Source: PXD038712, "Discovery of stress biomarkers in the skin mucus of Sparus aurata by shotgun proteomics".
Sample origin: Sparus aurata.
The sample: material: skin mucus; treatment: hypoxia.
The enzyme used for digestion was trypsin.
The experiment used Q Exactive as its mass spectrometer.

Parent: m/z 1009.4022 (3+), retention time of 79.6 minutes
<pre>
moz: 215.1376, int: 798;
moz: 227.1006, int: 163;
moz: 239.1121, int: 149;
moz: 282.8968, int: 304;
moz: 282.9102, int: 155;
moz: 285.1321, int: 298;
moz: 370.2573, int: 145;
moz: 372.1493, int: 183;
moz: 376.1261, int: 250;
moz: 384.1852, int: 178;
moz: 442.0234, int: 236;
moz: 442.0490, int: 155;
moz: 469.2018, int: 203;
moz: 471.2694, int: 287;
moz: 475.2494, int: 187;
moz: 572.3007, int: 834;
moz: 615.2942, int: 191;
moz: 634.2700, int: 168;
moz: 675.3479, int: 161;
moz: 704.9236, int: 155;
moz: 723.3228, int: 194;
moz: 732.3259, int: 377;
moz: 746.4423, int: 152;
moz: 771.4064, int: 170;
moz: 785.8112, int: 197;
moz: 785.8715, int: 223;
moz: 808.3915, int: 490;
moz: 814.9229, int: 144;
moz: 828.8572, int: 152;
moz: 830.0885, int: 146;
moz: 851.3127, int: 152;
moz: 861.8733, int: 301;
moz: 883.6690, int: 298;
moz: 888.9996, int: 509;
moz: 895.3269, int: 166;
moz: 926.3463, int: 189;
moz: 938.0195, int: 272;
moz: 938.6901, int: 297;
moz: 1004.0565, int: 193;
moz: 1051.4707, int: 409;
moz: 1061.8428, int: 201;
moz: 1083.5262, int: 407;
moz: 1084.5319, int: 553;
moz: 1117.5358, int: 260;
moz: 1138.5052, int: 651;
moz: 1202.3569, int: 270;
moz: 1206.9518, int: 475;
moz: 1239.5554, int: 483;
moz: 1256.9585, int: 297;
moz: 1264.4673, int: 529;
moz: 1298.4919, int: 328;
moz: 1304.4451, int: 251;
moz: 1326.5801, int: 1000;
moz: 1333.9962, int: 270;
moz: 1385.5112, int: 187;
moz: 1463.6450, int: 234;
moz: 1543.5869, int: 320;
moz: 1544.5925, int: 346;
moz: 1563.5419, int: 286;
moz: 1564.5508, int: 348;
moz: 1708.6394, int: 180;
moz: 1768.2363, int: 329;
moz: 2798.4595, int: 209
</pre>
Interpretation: TLFHDDDDDDDMGAHSTSGADNEYNLR - probable, 90%
Calculated monoisotopic mass: 3025.1904 Da; Error: -1.9 ppm; Source protein: Lamin A (LMNA, A0A671W445); Location: 572-598; Residues the ladder does not order: T1-L2, M12-A14, G19-D21, N22-R27
Assignments:
- 215.1376: b2
- 723.3228: y13-H2O++
- 732.3259: y13++
- 808.3915: y6
- 861.8733: y16++
- 888.9996: y24+++
- 938.0195: y25+++
- 1051.4707: y9
- 1138.5052: y10
- 1206.9518: y22++
- 1239.5554: y11
- 1264.4673: y23++
- 1304.4451: b11
- 1326.5801: y12
- 1463.6450: y13
- 1563.5419: b14
- 1564.5508: b14 isotope